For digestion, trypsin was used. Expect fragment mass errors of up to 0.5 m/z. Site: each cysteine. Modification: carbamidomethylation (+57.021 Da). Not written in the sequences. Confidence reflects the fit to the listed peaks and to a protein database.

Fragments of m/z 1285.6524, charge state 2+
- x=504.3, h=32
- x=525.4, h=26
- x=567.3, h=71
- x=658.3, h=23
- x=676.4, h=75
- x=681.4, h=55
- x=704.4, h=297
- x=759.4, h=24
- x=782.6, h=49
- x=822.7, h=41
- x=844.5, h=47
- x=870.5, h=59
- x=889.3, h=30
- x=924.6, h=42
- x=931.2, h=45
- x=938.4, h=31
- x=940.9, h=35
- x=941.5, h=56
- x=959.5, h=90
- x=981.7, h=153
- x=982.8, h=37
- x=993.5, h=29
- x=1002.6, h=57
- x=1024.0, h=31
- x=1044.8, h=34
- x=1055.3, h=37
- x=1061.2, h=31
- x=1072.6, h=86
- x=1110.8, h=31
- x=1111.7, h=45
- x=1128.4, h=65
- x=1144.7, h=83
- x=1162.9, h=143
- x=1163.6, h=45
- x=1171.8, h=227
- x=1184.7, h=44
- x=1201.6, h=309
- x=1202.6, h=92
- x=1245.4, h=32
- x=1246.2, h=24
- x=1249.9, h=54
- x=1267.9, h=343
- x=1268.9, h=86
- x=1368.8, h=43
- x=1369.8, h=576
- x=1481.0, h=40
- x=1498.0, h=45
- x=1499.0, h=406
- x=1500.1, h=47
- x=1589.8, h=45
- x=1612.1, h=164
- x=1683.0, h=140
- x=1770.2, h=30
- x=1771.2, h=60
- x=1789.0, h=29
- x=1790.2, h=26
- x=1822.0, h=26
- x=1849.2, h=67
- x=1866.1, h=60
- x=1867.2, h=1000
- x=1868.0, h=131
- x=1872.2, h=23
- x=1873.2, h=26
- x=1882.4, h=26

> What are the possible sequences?
* VESHNHPSAIEPYQGAATGVGGIIR(+10)	confident, 99%

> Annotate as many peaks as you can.
y5 525.4, b5 567.3, a6 676.4, y7 681.4, b6 704.4, y8 782.6, b8-H2O 870.5, y10 924.6, b9-H2O 941.5, b9 959.5, y11 981.7, y11 isotope 982.8, y20 2+ 1002.6, b10 1072.6, y23-H2O 2+ 1162.9, y23 2+ 1171.8, b11 1201.6, b11 isotope 1202.6, y14 1369.8, y15 1499.0, y15 isotope 1500.1, b14 1589.8, y16 1612.1, y17 1683.0, b17 1789.0, b17 isotope 1790.2, y19 1867.2, y19 isotope 1868.0